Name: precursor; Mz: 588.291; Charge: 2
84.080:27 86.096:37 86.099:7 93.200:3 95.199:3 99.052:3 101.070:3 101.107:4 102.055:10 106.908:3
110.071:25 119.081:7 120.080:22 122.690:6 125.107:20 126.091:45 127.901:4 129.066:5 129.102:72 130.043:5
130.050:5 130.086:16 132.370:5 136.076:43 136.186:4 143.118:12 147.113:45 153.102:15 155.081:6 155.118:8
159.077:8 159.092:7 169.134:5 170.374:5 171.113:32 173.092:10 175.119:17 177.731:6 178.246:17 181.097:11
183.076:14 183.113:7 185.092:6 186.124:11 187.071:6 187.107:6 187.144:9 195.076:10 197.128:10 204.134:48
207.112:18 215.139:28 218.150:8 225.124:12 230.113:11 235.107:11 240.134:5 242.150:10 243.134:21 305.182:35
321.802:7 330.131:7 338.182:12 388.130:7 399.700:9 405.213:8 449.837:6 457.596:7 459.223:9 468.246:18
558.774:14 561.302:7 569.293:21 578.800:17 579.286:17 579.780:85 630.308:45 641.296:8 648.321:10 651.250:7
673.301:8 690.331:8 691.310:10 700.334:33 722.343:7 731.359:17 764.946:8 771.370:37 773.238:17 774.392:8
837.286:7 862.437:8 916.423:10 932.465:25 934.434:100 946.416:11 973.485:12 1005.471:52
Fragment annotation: 84.080: K-17 immonium; 101.107: K immonium; 129.102: y1-18; 130.086: y1-17; 136.076: Y immonium; 143.118: a1; 147.113: y1; 159.077: int(TG); 171.113: b1; 186.124: y2-18; 187.107: y2-17; 204.134: y2; 207.112: int(AY-28); 225.124: b2-17; 235.107: int(AY); 242.150: b2; 305.182: y3; 405.213: b3; 459.223: b4-17; 468.246: y4; 569.293: y5; 579.286: precursor-18^2+; 579.780: precursor-17^2+; 690.331: b6-18; 691.310: b6-17; 700.334: y6; 771.370: y7; 916.423: y8-18; 934.434: y8; 1005.471: y9
Suggested sequence: [Acetyl]-KAYAMTYTGK
Est. probability: 0.90
Other contenders: -
PTMs: acetylation on the N-terminus
Chemical formula: C53H82N12O16S
Cleavages seen: 9 of 9
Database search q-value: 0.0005
Measured neutral mass: 1174.567 Da

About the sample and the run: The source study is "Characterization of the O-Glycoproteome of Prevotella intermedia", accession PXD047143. The origin of the sample is Prevotella intermedia ATCC 25611 = DSM 20706. enzyme=trypsin. Data acquired on Orbitrap Fusion Lumos.